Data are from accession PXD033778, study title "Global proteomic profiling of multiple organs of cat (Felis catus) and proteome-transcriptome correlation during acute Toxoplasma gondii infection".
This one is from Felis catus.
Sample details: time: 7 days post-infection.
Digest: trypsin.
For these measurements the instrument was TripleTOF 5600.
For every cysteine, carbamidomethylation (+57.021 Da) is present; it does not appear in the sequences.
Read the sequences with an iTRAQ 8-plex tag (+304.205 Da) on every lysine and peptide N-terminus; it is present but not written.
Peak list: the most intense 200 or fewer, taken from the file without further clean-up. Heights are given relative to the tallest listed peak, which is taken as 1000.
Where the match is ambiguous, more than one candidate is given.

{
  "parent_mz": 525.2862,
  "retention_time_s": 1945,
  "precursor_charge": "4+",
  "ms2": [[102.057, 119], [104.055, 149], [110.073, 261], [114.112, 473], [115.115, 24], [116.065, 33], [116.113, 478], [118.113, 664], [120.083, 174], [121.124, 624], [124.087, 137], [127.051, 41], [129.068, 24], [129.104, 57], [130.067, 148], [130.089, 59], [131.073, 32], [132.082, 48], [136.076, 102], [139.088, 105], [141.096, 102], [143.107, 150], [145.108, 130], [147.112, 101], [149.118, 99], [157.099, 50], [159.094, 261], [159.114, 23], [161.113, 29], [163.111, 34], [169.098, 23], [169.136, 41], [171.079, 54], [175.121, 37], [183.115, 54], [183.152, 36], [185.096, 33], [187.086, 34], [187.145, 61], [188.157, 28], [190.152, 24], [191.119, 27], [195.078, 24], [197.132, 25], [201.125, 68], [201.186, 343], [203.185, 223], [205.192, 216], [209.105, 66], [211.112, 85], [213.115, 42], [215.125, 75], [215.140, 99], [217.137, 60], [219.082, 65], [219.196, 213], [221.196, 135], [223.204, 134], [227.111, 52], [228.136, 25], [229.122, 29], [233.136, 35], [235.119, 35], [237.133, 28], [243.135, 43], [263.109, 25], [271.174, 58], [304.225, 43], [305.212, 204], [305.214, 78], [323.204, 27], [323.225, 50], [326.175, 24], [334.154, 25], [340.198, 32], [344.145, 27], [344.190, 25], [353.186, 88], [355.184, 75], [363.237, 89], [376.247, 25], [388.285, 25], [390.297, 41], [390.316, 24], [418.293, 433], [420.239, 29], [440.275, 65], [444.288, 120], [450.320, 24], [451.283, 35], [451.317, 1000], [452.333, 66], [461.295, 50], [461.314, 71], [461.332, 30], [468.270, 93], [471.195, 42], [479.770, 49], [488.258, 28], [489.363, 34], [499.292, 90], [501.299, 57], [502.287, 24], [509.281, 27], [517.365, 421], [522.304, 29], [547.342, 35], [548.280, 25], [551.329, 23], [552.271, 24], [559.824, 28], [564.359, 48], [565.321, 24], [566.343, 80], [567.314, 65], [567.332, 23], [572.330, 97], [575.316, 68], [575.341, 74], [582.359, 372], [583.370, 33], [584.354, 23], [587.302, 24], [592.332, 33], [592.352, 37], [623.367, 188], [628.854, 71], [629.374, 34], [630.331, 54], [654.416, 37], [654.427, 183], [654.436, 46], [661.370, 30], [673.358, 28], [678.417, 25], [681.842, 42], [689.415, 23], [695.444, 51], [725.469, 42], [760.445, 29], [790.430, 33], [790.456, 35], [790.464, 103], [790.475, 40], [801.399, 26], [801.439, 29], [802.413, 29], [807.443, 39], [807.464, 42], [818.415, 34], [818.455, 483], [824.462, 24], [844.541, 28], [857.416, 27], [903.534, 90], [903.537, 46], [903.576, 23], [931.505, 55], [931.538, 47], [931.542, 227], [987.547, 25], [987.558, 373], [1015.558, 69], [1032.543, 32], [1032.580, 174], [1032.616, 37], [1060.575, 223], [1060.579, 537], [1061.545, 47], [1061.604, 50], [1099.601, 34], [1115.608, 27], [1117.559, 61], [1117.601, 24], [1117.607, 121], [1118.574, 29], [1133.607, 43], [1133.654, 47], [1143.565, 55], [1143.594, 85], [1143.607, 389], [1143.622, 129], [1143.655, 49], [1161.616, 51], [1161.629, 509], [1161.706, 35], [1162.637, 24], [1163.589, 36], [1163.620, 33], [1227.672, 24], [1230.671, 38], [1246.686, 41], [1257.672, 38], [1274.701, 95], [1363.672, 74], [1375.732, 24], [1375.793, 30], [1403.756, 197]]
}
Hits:
1) IVHAFDMEDLGDK (90%)
PTMs: only the fixed ones
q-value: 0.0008
Protein: CDGSH iron-sulfur domain-containing protein 2 (CISD1, A0ABI7Z8T9)
Residues: 152-164
Measured neutral mass: 2097.116 Da
Order not shown by the fragments: F5-D6, M7-D9
Annotation:
* 104.055 = immonium M
* 110.073 = immonium H
* 114.112 = tag reporter
* 115.115 = tag reporter
* 116.113 = tag reporter
* 118.113 = tag reporter
* 305.214 = intact tag
* 363.237 = b4^2+
* 390.297 = a1
* 418.293 = b1
* 451.317 = y1
* 489.363 = a2
* 517.365 = b2
* 566.343 = y2
* 623.367 = y3
* 654.427 = b3
* 681.842 = b9^2+
* 725.469 = b4
* 987.558 = b6